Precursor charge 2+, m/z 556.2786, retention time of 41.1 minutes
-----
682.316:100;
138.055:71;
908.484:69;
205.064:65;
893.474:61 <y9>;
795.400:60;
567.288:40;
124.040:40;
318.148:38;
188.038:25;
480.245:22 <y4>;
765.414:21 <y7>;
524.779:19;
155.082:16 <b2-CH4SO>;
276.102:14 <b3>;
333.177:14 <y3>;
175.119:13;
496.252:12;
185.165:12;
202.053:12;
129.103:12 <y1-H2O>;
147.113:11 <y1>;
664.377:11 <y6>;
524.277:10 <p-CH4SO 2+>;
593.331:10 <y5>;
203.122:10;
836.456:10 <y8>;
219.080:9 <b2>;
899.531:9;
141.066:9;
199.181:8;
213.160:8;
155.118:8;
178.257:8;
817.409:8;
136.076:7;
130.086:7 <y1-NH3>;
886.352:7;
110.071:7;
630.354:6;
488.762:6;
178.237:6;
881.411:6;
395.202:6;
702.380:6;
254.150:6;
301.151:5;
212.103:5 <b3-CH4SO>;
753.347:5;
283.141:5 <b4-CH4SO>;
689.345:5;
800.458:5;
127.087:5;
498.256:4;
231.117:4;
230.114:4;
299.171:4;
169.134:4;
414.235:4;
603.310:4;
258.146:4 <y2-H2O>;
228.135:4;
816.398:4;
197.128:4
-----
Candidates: {"AM[+15.9949]GATALFGEK": "almost certain, 99%"}
Mods: oxidation on M2 | Formula: C48H78N12O16S | Error: +4.2 ppm | Matched intensity: 24% | Backbone bonds with an ion: 8 of 10 | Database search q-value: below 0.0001 | Observed mass: 1110.543 Da | Order taken from the database: A1-M2, G9-E10
Likely also present: GM[+15.9949]LIDATYGR/2 at m/z 556.78, with 175.119 -> y1 | 205.064 -> b2 | 318.148 -> b3 | 395.202 -> y3 | 496.252 -> y4 | 567.288 -> y5 | 682.316 -> y6 | 795.400 -> y7 | 881.411 -> b8 | 908.484 -> y8

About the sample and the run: Material from Moorella thermoacetica ATCC 39073 was analysed. Experimental condition: strain: ATCC 39073. The proteins were cleaved with trypsin. These are HCD spectra acquired on Orbitrap Fusion Lumos.